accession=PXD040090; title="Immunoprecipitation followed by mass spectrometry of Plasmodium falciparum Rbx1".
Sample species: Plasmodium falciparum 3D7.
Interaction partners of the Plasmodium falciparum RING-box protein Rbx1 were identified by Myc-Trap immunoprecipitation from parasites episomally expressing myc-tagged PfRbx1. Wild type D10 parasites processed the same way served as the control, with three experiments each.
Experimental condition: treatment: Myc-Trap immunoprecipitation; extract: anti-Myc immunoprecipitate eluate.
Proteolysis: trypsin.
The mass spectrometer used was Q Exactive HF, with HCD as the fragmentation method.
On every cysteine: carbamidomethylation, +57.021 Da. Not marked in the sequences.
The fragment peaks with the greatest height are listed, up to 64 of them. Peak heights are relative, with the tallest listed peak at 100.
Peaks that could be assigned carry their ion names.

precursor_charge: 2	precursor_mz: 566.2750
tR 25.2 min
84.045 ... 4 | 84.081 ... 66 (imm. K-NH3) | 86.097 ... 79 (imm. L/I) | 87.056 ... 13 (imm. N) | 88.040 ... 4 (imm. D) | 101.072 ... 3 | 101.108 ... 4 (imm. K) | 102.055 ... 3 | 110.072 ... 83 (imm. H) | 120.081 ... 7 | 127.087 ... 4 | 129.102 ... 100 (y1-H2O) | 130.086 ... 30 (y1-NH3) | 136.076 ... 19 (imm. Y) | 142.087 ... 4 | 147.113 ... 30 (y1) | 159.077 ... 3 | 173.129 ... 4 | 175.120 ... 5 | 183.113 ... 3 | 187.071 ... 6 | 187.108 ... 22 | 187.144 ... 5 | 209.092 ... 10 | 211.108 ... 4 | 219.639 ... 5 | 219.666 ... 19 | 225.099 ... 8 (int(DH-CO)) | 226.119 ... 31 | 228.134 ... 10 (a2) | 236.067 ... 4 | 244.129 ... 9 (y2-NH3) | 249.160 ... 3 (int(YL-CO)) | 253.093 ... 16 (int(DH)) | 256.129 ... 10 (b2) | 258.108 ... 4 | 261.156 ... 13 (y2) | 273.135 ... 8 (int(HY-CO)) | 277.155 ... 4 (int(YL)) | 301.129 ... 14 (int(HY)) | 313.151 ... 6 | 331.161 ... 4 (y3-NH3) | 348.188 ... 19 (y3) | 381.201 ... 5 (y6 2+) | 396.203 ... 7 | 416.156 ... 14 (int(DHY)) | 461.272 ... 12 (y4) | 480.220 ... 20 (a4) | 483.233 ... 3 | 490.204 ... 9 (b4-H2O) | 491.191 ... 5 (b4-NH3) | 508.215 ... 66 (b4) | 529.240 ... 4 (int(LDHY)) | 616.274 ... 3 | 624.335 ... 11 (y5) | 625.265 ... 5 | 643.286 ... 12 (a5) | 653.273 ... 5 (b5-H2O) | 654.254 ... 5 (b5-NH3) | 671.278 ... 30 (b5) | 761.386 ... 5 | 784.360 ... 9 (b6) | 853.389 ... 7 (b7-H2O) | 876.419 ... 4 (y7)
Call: (fo)-NLDHYLSNK (85%)
Theoretical neutral mass: 1130.5356 Da | Precursor error: -0.2 ppm | Explained intensity: 81% | Backbone bonds with an ion: 7 of 8 | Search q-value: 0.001 | Protein: Serine/threonine protein kinase VPS15, putative (PF3D7_0823000, Q8IB64) | Organism: Plasmodium falciparum